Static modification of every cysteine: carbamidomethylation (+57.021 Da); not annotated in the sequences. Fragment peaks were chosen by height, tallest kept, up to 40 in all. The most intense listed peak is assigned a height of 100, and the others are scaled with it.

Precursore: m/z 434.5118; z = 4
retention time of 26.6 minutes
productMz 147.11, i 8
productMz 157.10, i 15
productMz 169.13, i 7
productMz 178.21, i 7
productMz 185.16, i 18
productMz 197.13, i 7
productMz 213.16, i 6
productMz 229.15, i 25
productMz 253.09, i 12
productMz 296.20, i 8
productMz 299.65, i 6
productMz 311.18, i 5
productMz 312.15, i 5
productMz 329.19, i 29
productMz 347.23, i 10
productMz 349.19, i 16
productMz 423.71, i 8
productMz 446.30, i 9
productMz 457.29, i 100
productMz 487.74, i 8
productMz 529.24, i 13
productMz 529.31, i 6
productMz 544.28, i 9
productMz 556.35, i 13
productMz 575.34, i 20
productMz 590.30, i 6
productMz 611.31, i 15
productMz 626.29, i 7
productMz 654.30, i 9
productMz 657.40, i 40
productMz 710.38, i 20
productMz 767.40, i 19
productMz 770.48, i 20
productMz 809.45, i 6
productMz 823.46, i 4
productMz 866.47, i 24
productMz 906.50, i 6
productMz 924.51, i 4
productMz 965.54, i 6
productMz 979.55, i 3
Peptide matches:
  VGVGGDKGPVVLTVPGRK: good
Modified residues: none | Formula: C77H135N23O22 | Calculated monoisotopic mass: 1734.0152 Da | Error: +1.7 ppm | Observed mass: 1734.018 Da | Order not shown by the fragments: V1-G2, V3-P9, P15-R17
Ion assignments:
- y1, 147.11
- y4, 457.29
- y4++, 229.15
- y5, 556.35
- y6, 657.40
- y7, 770.48
- b2, 157.10
- b9, 767.40
- b10, 866.47
- b11, 965.54
- internal-PV-CO, 169.13
- internal-VL-CO, 185.16
- internal-PV, 197.13
- internal-VL, 213.16
- internal-PVV, 296.20
- internal-PGR, 311.18
Looks chimeric with: YLHDPVEVTVK (3+, m/z 433.90): y3 347.23, y4 446.30, b4 529.24, y5 575.34, b5 626.29

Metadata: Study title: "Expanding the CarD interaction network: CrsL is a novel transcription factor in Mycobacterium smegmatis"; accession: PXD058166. This one is from Mycolicibacterium smegmatis. Conditions of this sample: material: cells; genotype: ApeB-FLAG; treatment: anhydrotetracycline induction; dose: 10 ng/mL anhydrotetracycline; time: stationary phase (24 h); medium: Middlebrook 7H9 with 0.2% glycerol and 0.05% Tween 80; extract: anti-FLAG immunoprecipitation eluate. Proteolysis: trypsin. Run on Orbitrap Fusion Lumos, fragmented with HCD.